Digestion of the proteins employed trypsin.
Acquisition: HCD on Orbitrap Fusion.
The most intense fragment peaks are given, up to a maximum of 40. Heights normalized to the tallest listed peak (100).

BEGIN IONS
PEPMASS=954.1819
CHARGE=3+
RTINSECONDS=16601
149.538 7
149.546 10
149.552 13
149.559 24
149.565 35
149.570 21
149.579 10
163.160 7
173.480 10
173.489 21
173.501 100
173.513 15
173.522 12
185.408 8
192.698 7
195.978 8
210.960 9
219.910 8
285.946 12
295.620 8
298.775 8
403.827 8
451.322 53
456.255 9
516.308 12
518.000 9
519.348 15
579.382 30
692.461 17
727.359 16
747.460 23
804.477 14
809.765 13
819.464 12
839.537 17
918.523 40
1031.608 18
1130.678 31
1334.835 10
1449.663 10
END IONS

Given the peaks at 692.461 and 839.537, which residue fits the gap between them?
Measured gap 147.076 versus residue mass 147.068: a match to phenylalanine (F).

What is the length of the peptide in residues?
Residues: 21.

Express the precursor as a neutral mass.
Neutral mass: 2859.524 Da; formula: (m/z − 1.00728) × 3.

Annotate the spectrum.
451.322 is y1; 579.382 is y2; 692.461 is y3; 839.537 is y4; 519.348 is b2; 747.460 is b4; 804.477 is b5; 918.523 is b6; 1031.608 is b7; 1130.678 is b8

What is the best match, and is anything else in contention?
(tmtpro)-TIIDGNLVSGEDAGNNFFLQK(tmtpro)
Match confidence: 99%

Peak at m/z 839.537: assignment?
The peak at m/z 839.537 comes from y4, that is, the last 4 residues (FLQK), charge 1+.